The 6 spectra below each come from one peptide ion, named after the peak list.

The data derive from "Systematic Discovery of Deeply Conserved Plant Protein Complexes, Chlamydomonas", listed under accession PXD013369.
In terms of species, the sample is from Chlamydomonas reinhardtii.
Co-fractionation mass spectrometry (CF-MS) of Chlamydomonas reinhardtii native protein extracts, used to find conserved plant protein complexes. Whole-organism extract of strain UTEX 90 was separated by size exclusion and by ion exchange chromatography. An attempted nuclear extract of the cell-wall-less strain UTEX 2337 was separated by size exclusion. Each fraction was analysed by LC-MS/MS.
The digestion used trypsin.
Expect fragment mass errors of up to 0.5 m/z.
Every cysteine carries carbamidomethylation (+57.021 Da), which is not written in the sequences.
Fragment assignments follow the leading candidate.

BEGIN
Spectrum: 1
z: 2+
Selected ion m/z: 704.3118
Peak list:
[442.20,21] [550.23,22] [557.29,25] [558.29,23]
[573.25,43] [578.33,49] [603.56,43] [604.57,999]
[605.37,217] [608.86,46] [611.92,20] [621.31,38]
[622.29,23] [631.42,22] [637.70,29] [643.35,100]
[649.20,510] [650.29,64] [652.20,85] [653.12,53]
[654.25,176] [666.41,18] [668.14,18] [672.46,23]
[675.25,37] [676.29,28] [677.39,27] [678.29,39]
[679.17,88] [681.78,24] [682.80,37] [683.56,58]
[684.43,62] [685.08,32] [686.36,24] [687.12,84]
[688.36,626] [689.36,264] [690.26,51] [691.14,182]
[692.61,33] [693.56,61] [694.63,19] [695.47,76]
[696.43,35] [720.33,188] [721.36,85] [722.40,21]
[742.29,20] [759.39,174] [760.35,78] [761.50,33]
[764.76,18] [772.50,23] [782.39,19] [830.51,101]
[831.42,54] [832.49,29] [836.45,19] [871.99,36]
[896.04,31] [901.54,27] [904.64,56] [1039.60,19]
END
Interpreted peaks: [(688.36, "y7"), (759.39, "y8 +A"), (830.51, "y9 +A"), (901.54, "y10 +A"), (578.33, "b5"), (649.20, "b6 +A"), (720.33, "b7 +A"), (550.23, "a5"), (621.31, "a6"), (650.29, "b6 M+1"), (689.36, "y7 M+1"), (721.36, "b7 M+1"), (760.35, "y8 M+1"), (831.42, "y9 M+1")]
What it could be:
  VYDEAAAPGGAACR: good
Mass error: -11.2 ppm | Backbone bonds with an ion: 4 of 13 | Protein match: Uncharacterized protein (CHLRE_06g305000v5, A0A2K3DR79) | Species: Chlamydomonas reinhardtii | Neutral mass: 1406.609 Da | Stretches of unproven order: V1-E4, P8-R14

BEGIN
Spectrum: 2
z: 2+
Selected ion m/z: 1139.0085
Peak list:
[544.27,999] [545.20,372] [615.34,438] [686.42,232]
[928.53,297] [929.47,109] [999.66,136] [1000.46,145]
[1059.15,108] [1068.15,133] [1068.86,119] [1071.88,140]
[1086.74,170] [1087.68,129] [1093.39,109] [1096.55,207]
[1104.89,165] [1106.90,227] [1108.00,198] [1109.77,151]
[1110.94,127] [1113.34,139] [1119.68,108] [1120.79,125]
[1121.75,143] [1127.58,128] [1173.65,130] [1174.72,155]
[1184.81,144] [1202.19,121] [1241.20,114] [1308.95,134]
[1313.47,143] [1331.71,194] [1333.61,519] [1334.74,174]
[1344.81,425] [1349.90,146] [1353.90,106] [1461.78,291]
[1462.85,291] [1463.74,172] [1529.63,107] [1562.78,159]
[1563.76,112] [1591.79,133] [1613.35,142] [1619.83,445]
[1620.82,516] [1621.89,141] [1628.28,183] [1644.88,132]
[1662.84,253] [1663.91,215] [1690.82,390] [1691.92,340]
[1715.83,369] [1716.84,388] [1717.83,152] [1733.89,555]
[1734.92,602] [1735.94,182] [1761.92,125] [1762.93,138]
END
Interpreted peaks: [(544.27, "y5"), (615.34, "y6 +A"), (686.42, "y7 +A"), (928.53, "y11"), (999.66, "y12 +A"), (1173.65, "y14 +SS"), (1333.61, "y15 +C"), (1461.78, "y17 +GA"), (1562.78, "y18 +T"), (1619.83, "y19 +G"), (1690.82, "y20 +A"), (1761.92, "y21 +A"), (1068.15, "y25^2+"), (1591.79, "b20"), (1662.84, "b21 +A"), (1733.89, "b22 +A"), (1331.71, "b16-18"), (1715.83, "b22-18"), (545.20, "y5 M+1"), (929.47, "y11 M+1"), (1334.74, "y15 M+1"), (1462.85, "y17 M+1"), (1563.76, "y18 M+1"), (1620.82, "y19 M+1"), (1663.91, "b21 M+1"), (1691.92, "y20 M+1"), (1716.84, "b22-18 M+1"), (1734.92, "b22 M+1"), (1762.93, "y21 M+1")]
What it could be:
  AATSNAAAGTGACSSAGGGAAAPSANR: firm
Mass error: -7.7 ppm | Backbone bonds with an ion: 13 of 26 | Protein match: Uncharacterized protein (CHLRE_16g678400v5, A0A2K3CV86) | Species: Chlamydomonas reinhardtii | Neutral mass: 2276.002 Da | Stretches of unproven order: T3-A6, G11-A12, G17-A20, P23-R27

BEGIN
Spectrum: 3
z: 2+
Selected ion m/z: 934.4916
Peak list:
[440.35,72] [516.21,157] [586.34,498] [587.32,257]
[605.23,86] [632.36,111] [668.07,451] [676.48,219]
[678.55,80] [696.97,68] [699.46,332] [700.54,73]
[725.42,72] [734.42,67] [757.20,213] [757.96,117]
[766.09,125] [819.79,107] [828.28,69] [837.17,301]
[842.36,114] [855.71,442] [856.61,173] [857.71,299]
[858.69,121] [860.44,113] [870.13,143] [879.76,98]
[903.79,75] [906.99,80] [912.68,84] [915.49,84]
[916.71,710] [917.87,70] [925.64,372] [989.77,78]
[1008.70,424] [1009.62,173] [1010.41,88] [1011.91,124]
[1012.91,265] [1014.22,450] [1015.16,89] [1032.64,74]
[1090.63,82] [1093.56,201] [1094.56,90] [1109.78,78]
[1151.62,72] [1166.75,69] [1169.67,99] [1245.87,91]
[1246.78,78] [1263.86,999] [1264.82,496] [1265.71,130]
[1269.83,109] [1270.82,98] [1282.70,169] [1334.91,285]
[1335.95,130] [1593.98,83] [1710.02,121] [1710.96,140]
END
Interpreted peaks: [(586.34, "y5"), (699.46, "y6 +L"), (1008.70, "y9 +PLV"), (1109.78, "y10 +T"), (1166.75, "y11 +G"), (1263.86, "y12 +P"), (632.36, "y12^2+"), (1334.91, "y13 +A"), (668.07, "y13^2+"), (725.42, "y14^2+ +D"), (819.79, "y16^2+ +GM"), (870.13, "y17^2+ +T"), (605.23, "b6"), (860.44, "b9 +PGT"), (1169.67, "b12 +PLV"), (1282.70, "b13 +L"), (1593.98, "b16 +PVD"), (1245.87, "y12-18"), (516.21, "b5-18"), (842.36, "b9-18"), (1151.62, "b12-18"), (925.64, "precursor-18^2+"), (700.54, "y6 M+1"), (1009.62, "y9 M+1"), (1264.82, "y12 M+1"), (1335.95, "y13 M+1")]
What it could be:
  ETGMDAPGTPLVLPVDKK: firm
Mass error: -4.0 ppm | Backbone bonds with an ion: 11 of 17 | Protein match: Glucosamine/galactosamine-6-phosphate isomerase domain-containing protein (CHLRE_08g370650v5, A0A2K3DH97) | Species: Chlamydomonas reinhardtii | Neutral mass: 1866.969 Da | Stretches of unproven order: G3-M4, P10-V12, P14-D16

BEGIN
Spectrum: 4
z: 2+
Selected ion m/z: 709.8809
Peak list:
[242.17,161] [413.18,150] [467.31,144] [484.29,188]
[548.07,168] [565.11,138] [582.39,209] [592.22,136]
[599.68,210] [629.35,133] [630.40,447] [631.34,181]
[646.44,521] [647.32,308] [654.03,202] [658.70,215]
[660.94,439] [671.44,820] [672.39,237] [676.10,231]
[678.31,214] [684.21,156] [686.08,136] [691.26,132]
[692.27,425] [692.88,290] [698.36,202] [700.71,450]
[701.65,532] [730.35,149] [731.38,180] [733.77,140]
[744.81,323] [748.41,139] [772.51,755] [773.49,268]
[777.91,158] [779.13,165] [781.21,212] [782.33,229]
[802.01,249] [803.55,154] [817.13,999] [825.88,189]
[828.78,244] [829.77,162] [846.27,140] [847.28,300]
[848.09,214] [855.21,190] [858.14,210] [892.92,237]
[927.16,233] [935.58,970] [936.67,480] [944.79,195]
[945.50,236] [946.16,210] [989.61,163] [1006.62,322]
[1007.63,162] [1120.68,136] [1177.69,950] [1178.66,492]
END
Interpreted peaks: [(671.44, "y6"), (772.51, "y7 +T"), (935.58, "y8 +Y"), (1006.62, "y9 +A"), (1120.68, "y10 +N"), (1177.69, "y11 +G"), (242.17, "b2 +LQ"), (413.18, "b4 +GN"), (484.29, "b5 +A"), (748.41, "b7 +YT"), (989.61, "y9-17"), (467.31, "b5-17"), (629.35, "b6-18"), (730.35, "b7-18"), (731.38, "b7-17"), (700.71, "precursor-18^2+"), (672.39, "y6 M+1"), (773.49, "y7 M+1"), (936.67, "y8 M+1"), (1007.63, "y9 M+1"), (1178.66, "y11 M+1")]
What it could be:
  LQGNAYTPNSLLK: firm
Mass error: -6.5 ppm | Backbone bonds with an ion: 6 of 12 | Protein match: Tubby C-terminal domain-containing protein (CHLRE_12g520650v5, A8J5Y5) | Species: Chlamydomonas reinhardtii | Neutral mass: 1417.747 Da | Stretches of unproven order: L1-Q2, P8-K13

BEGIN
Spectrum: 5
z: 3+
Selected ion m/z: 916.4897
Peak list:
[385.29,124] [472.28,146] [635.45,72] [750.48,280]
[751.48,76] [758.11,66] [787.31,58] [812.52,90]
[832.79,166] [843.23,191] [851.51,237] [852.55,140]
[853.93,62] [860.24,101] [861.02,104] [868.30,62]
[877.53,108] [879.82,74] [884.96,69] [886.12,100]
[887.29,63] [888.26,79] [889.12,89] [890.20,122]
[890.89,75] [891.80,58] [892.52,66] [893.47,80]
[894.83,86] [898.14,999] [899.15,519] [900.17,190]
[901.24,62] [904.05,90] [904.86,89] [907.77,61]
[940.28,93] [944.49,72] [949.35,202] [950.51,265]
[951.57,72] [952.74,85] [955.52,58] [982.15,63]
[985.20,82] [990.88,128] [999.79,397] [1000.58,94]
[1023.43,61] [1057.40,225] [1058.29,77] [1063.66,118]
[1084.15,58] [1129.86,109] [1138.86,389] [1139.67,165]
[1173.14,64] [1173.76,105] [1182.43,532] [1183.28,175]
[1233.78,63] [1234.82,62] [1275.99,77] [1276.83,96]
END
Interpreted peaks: [(385.29, "y3 +PLR"), (472.28, "y4 +S"), (635.45, "y5 +Y"), (750.48, "y6 +D"), (851.51, "y7 +T"), (950.51, "y8 +V"), (1063.66, "y9 +L"), (1233.78, "y11 +GL"), (843.23, "b18^2+"), (949.35, "b20^2+ +LV"), (999.79, "b21^2+ +T"), (1057.40, "b22^2+ +D"), (1138.86, "b23^2+ +Y"), (1182.43, "b24^2+ +S"), (940.28, "b20-18^2+"), (1173.14, "b24-18^2+"), (1129.86, "b23-18^2+ or b11"), (751.48, "y6 M+1"), (852.55, "y7 M+1"), (951.57, "y8 M+1"), (1234.82, "y11 M+1")]
What it could be:
  GDPAHTLPQLVSGLGAGLLVTDYSPLR: good
Mass error: -6.6 ppm | Backbone bonds with an ion: 8 of 26 | Protein match: Deoxyribodipyrimidine photo-lyase (PHR2, Q9XHE2) | Species: Chlamydomonas reinhardtii | Neutral mass: 2746.447 Da | Stretches of unproven order: G1-A16, G17-L18, P25-R27

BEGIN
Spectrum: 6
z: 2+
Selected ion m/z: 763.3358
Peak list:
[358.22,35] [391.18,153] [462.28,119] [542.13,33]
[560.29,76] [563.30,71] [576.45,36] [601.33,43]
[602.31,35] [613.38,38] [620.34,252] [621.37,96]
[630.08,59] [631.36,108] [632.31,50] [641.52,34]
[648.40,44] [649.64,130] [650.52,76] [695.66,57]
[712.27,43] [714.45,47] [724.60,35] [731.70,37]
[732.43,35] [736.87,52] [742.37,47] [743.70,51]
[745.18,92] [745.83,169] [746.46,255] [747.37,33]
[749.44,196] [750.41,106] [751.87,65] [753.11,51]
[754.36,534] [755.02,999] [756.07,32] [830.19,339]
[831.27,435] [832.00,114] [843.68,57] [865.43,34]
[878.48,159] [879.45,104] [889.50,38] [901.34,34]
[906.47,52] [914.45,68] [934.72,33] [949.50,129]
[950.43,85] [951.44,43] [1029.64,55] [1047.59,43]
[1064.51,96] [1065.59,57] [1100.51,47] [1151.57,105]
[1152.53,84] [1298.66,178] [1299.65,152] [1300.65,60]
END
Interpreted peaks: [(391.18, "y3 +SER"), (563.30, "y5 +TA"), (620.34, "y6 +G"), (749.44, "y7 +E"), (878.48, "y8 +E"), (949.50, "y9 +A"), (1151.57, "y11 +SD"), (576.45, "y11^2+"), (1298.66, "y12 +F"), (648.40, "b6"), (906.47, "b8 +EE"), (732.43, "y7-17"), (358.22, "b3-17"), (560.29, "b5-17"), (631.36, "b6-17"), (889.50, "b8-17"), (462.28, "y4 or b4"), (1064.51, "y10 or b10"), (754.36, "precursor-18^2+"), (621.37, "y6 M+1"), (632.31, "b6-17 M+1"), (750.41, "y7 M+1"), (879.45, "y8 M+1"), (950.43, "y9 M+1"), (1152.53, "y11 M+1"), (1299.65, "y12 M+1")]
What it could be:
  QVFSDAEEGTASER: firm
Mass error: -8.0 ppm | Backbone bonds with an ion: 8 of 13 | Protein match: Methyltransferase type 12 domain-containing protein (CHLRE_16g668100v5, A0A2K3CUF5) | Species: Chlamydomonas reinhardtii | Neutral mass: 1524.657 Da | Stretches of unproven order: Q1-V2, S4-D5, T10-A11, S12-R14